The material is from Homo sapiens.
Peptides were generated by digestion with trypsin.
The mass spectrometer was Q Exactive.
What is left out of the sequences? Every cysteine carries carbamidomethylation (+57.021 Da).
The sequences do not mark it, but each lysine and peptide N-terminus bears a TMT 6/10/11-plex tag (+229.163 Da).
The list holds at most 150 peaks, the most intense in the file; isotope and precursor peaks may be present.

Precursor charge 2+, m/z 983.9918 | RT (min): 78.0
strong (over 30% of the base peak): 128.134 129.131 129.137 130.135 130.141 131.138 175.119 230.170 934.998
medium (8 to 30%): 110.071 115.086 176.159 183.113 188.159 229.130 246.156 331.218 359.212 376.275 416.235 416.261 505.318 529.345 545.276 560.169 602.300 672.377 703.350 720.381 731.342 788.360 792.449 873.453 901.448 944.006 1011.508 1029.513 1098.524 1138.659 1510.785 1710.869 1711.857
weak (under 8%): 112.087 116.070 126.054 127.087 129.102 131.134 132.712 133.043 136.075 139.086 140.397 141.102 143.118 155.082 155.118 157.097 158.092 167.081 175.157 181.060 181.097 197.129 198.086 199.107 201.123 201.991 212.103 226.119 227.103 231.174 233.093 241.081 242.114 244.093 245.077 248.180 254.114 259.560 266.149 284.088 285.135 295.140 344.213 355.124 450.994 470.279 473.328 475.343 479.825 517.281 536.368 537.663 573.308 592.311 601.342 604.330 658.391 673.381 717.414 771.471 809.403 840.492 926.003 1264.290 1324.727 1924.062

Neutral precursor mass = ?
That works out to 1965.969 Da: (m/z − 1.00728) × 2.

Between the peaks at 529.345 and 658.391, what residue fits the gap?
Observed difference: 129.046. Matching residue: glutamate (E). Residue mass: 129.043.

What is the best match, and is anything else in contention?
#1 EGEGEGLQS[Phospho]LEIGIAR 99%

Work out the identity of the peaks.
112.087 is imm. R-NH3; 128.134 is reporter ion; 129.131 is reporter ion; 129.137 is reporter ion; 130.135 is reporter ion; 130.141 is reporter ion; 131.134 is reporter ion; 131.138 is reporter ion; 158.092 is y1-NH3+; 175.119 is y1+; 229.130 is y2-NH3+; 230.170 is cleaved tag; 231.174 is cleaved tag isotope; 244.093 is internal GEG; 246.156 is y2+; 331.218 is a1+; 359.212 is b1+; 416.235 is b2+; 416.261 is y4+; 517.281 is a3+; 529.345 is y5+; 545.276 is b3+; 602.300 is b4+; 658.391 is y6+; 703.350 is a5+; 731.342 is b5+; 771.471 is y7+; 788.360 is b6+; 840.492 is y8-H3PO4+; 873.453 is a7+; 901.448 is b7+; 934.998 is p-H3PO4++; 1029.513 is b8+; 1098.524 is b9-H3PO4+; 1138.659 is y11-H3PO4+; 1324.727 is y13-H3PO4+

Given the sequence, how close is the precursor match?
With a calculated m/z of 983.9878, the error comes to +4.0 ppm.

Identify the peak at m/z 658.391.
The annotation at m/z 658.391 is y6+, which stands for the last 6 residues (EIGIAR), charge 1+.

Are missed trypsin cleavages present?
No site was missed.